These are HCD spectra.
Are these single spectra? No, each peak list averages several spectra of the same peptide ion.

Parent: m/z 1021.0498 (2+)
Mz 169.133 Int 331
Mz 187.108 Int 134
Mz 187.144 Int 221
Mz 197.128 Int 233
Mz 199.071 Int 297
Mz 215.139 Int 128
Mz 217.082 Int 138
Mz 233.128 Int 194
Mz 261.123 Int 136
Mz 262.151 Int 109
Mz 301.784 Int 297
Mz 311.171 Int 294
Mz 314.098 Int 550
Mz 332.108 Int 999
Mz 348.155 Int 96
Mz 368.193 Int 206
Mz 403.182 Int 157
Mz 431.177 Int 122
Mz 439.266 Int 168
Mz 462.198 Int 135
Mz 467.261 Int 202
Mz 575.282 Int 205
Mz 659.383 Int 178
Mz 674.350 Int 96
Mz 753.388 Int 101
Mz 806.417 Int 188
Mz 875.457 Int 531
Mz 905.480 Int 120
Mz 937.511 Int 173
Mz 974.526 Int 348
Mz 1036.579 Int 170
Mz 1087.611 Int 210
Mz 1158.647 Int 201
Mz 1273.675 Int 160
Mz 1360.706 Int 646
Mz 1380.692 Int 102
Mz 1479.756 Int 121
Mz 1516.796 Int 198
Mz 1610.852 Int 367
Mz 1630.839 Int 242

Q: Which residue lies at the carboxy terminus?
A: R, arginine.

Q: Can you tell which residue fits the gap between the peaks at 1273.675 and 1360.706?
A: The match is serine (S): gap 87.031, residue mass 87.032.

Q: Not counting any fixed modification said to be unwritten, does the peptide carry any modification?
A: No, none to report.

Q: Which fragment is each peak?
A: 187.144: a2+, 197.128: b2-H2O+, 215.139: b2+, 262.151: y2+, 311.171: PVN internal, 368.193: PVNG internal, 467.261: PVNGV internal, 659.383: y6+, 875.457: y8+, 974.526: y9+, 1087.611: y10+, 1158.647: y11+, 1273.675: y12+, 1360.706: y13+, 1516.796: y15+, 1630.839: y16+

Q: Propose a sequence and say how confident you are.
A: TLPVNGVSDALVSEGNLLSR
Match confidence: very high
Other possibilities: none